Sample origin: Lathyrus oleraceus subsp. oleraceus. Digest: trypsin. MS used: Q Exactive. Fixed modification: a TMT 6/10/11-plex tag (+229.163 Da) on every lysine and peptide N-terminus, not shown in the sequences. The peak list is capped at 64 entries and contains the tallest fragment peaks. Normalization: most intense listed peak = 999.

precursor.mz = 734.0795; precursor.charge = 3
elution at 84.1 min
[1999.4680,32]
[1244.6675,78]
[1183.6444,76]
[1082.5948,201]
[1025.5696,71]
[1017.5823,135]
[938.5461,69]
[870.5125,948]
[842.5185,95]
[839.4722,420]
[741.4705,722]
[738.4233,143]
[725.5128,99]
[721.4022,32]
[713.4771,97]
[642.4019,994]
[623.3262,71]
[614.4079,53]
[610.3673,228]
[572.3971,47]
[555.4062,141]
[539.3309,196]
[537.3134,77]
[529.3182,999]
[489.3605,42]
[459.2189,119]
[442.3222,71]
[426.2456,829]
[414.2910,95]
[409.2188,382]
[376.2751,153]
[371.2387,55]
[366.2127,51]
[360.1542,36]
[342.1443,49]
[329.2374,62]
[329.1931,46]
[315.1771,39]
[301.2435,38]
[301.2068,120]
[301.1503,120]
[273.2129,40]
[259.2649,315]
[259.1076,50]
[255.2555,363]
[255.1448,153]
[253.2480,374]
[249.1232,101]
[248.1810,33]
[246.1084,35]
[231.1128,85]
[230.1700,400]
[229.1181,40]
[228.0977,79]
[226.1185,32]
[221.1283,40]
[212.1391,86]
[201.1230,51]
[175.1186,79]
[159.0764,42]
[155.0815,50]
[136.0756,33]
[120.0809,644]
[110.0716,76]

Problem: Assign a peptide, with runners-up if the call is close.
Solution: ALDLVEFTGSVTQAIPGPR
Confidence: secure

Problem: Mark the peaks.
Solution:
m/z 120.08: immonium F
m/z 155.08: int. PG
m/z 159.08: int. TG
m/z 175.12: y1
m/z 201.12: int. VT
m/z 221.13: int. FT-CO
m/z 228.10: int. TGS-H2O
m/z 229.12: int. LD
m/z 230.17: whole tag
m/z 231.11: int. FT-H2O
m/z 246.11: int. TGS
m/z 249.12: int. FT
m/z 255.14: y2-NH3
m/z 273.21: a1
m/z 301.15: int. TQA
m/z 301.21: b1
m/z 329.19: y3
m/z 409.22: y4-NH3
m/z 414.29: b2
m/z 426.25: y4
m/z 529.32: b3
m/z 539.33: y5
m/z 610.37: y6
m/z 614.41: a4
m/z 642.40: b4
m/z 713.48: a5
m/z 721.40: y7-NH3
m/z 738.42: y7
m/z 741.47: b5
m/z 839.47: y8
m/z 842.52: a6
m/z 870.51: b6
m/z 938.55: y9
m/z 1017.58: b7
m/z 1025.57: y10
m/z 1082.59: y11
m/z 1183.64: y12
m/z 1244.67: b10-H2O

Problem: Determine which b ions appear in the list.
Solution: b1, b2, b3, b4, b5, b6 and b7.